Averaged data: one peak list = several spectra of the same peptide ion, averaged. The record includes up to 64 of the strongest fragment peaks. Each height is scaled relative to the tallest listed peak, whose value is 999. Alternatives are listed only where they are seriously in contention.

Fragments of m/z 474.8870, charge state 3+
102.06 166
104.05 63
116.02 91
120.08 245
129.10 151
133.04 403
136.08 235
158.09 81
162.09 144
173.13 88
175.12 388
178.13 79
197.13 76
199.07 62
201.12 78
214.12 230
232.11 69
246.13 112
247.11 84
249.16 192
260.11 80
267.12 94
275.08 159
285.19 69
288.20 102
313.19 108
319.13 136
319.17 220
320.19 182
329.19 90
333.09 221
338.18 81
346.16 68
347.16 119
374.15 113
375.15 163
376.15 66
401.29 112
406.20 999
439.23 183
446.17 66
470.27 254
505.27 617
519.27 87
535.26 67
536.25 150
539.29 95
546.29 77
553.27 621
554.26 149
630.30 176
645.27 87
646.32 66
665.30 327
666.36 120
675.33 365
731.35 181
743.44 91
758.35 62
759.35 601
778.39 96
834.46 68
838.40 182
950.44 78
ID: GGVVC(+57.02)GDLC(+57.02)VSGSR
How sure: very strong, 99%
Runners-up: nothing close
Modifications: carbamidomethylation on C5 and carbamidomethylation on C9
Matched intensity: 37%
Ions assigned:
102.06 166 unknown
104.05 63 unknown
116.02 91 unknown
120.08 245 unknown
129.10 151 unknown
133.04 403 immonium C(cam)
136.08 235 unknown
158.09 81 y1-NH3
162.09 144 unknown
173.13 88 unknown
175.12 388 y1
178.13 79 unknown
197.13 76 unknown
199.07 62 unknown
201.12 78 unknown
214.12 230 b3
232.11 69 unknown
246.13 112 unknown
247.11 84 unknown
249.16 192 unknown
260.11 80 unknown
267.12 94 unknown
275.08 159 unknown
285.19 69 a4
288.20 102 unknown
313.19 108 b4
319.13 136 unknown
319.17 220 y3
320.19 182 unknown
329.19 90 unknown
333.09 221 int(C(+57.02)GD)
338.18 81 unknown
346.16 68 unknown
347.16 119 unknown
374.15 113 unknown
375.15 163 unknown
376.15 66 unknown
401.29 112 unknown
406.20 999 y4
439.23 183 unknown
446.17 66 int(C(+57.02)GDL)
470.27 254 unknown
505.27 617 y5
519.27 87 unknown
535.26 67 unknown
536.25 150 unknown
539.29 95 unknown
546.29 77 unknown
553.27 621 unknown
554.26 149 unknown
630.30 176 unknown
645.27 87 b7
646.32 66 unknown
665.30 327 y6
666.36 120 unknown
675.33 365 unknown
731.35 181 unknown
743.44 91 unknown
758.35 62 b8
759.35 601 unknown
778.39 96 y7
834.46 68 unknown
838.40 182 unknown
950.44 78 y9

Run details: The analysed material came from Homo sapiens. MS2 fragmentation method: HCD.